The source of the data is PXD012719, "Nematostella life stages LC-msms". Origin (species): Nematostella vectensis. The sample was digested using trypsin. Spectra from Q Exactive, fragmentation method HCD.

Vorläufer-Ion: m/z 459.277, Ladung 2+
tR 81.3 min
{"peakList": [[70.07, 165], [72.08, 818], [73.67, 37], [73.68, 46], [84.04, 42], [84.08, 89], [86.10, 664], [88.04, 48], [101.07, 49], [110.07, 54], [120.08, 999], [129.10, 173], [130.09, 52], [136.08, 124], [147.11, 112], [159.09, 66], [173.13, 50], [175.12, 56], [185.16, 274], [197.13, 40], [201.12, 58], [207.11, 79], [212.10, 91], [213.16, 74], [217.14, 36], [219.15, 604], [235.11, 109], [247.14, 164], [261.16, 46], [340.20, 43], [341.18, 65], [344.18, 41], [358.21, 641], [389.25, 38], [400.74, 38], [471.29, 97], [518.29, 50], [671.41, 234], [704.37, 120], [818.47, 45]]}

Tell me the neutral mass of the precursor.
M = (m/z − 1.00728) × 2 = 916.539 Da.

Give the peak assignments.
147.11 -> y1 +K, 261.16 -> y2 +N, 358.21 -> y3 +P, 471.29 -> y4 +L, 671.41 -> y6 +SL, 818.47 -> y7 +F, 247.14 -> b2 +VF, 129.10 -> y1-H2O, 130.09 -> y1-NH3, 340.20 -> y3-H2O, 341.18 -> y3-NH3, 400.74 -> y7-H2O++, 219.15 -> a2, 173.13 -> internal SL-CO, 201.12 -> internal SL, 207.11 -> internal FS-CO, 212.10 -> internal PN, 235.11 -> internal FS, 70.07 -> imm(P), 72.08 -> imm(V), 84.08 -> imm(K-NH3), 86.10 -> imm(L/I), 120.08 -> imm(F)

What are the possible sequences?
VFSLLPNK
Confidence: 99%

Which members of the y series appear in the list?
y1, y2, y3, y4, y6 and y7.

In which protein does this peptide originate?
Beta-hexosaminidase (NEMVEDRAFT_v1g237718, A7RET7), residues 63 to 70.